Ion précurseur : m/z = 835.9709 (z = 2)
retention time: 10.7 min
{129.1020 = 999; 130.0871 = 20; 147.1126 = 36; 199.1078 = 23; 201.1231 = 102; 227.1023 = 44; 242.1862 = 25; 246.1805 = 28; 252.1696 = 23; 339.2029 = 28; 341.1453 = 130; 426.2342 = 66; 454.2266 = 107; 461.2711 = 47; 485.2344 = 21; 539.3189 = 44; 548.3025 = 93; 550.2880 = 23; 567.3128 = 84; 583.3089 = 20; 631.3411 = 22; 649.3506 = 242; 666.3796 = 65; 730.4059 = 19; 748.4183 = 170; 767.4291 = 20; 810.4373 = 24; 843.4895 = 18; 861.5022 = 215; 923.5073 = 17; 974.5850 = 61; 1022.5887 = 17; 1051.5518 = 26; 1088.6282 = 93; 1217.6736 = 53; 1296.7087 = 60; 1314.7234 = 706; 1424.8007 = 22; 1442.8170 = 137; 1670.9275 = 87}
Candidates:
  DLKPENILVTSGGTVK	0.99
PTMs: none; Error: +1.3 ppm; Explained intensity: 94%
Marked peaks:
  147.1126 y1
  246.1805 y2
  461.2711 y5
  548.3025 y6
  649.3506 y7
  748.4183 y8
  861.5022 y9
  974.5850 y10
  1088.6282 y11
  1217.6736 y12
  1314.7234 y13
  1442.8170 y14
  583.3089 b5
  810.4373 b7
  1022.5887 b9
  129.1020 y1-H2O
  130.0871 y1-NH3
  631.3411 y7-H2O
  730.4059 y8-H2O
  843.4895 y9-H2O
  1296.7087 y13-H2O
  1424.8007 y14-H2O
  339.2029 b3-H2O
  201.1231 a2
  1670.9275 prec
  199.1078 int. PE-CO
  227.1023 int. PE
  242.1862 int. LK
  341.1453 int. PEN
  454.2266 int. PENI
  567.3128 int. PENIL
  666.3796 int. PENILV

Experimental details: Proteolysis: trypsin. What were the spectra measured on? Orbitrap Fusion Lumos.